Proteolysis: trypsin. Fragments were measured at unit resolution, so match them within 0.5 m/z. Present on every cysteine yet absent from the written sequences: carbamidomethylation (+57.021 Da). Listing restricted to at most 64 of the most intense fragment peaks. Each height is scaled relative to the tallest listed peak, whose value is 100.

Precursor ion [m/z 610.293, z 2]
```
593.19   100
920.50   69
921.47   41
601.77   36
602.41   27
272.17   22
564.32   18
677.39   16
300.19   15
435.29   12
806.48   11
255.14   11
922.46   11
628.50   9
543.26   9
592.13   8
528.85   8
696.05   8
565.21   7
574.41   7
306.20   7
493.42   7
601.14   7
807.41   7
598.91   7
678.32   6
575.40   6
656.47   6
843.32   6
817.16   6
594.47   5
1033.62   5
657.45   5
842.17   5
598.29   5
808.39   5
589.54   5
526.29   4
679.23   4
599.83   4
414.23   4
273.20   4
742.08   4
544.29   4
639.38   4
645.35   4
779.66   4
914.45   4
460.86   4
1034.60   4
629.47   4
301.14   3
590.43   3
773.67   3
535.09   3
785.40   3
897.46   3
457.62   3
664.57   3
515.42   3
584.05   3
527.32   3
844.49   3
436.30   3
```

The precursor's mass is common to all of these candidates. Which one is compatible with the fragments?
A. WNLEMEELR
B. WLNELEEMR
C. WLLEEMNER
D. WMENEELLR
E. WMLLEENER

B
Matching the b and y ions to the spectrum gives 7 for A, 14 for B, 6 for C, 2 for D and 2 for E.

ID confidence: 0.99
Matched peaks:
- a2, 272.17
- b2, 300.19
- y2, 306.20
- b3, 414.23
- y3, 435.29
- y3 isotope, 436.30
- b4-NH3, 526.29
- b4, 543.26
- b4 isotope, 544.29
- y4, 564.32
- y4 isotope, 565.21
- prec-H2O++, 601.77
- a5, 628.50
- b5-NH3, 639.38
- b5, 656.47
- y5, 677.39
- y5 isotope, 678.32
- b6, 785.40
- y6, 806.48
- y6 isotope, 807.41
- b7-NH3, 897.46
- b7, 914.45
- y7, 920.50
- y7 isotope, 921.47
- y8, 1033.62
- y8 isotope, 1034.60